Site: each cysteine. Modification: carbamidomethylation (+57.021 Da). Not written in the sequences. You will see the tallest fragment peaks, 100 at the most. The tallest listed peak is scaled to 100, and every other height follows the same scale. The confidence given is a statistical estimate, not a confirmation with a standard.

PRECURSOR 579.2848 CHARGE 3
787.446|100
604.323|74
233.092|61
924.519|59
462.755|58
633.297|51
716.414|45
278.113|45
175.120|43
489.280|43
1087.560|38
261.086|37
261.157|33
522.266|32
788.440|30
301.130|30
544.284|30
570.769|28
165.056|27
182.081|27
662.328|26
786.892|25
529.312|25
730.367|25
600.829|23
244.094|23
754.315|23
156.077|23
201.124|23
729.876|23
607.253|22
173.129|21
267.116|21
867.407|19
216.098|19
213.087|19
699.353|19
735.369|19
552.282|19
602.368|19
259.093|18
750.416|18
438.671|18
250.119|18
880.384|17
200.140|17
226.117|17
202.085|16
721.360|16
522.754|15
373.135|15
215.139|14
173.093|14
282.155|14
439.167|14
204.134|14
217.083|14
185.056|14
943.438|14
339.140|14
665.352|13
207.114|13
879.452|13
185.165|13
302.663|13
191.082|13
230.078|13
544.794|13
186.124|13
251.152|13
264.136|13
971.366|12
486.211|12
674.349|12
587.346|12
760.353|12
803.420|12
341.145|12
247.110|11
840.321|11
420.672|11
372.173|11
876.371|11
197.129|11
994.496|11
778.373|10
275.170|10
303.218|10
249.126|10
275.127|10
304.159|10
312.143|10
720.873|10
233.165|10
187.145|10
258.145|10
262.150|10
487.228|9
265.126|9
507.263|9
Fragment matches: y1 175.120 | a2 250.119 | b2-NH3 261.086 | b2 278.113 | int(NEE) 373.135 | y8(2+) 462.755 | int(YHAN) 486.211 | y4 489.280 | y9(2+) 544.284 | y10(2+) 600.829 | y5 602.368 | y11(2+) 665.352 | y6 716.414 | y12-H2O(2+) 720.873 | y12-NH3(2+) 721.360 | y12(2+) 729.876 | y13-NH3(2+) 778.373 | y13(2+) 786.892 | y7 787.446 | y8 924.519 | y9 1087.560
Possible identities:
1. YNEEIYHANISVQR [very high]
Mods: none
Explained intensity: 33%
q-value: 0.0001
Residues whose order the peaks leave open: S11-Q13

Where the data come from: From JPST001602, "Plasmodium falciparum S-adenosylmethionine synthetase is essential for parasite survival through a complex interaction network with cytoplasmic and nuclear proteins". Recorded for this sample: organism: Plasmodium falciparum; strain: NF54; extract: streptavidin pull-down of biotinylated proteins; method: nanoLC-MS/MS Orbitrap Exploris 480 DDA positive mode. Protease for the digest: trypsin. Fragmentation method: HCD.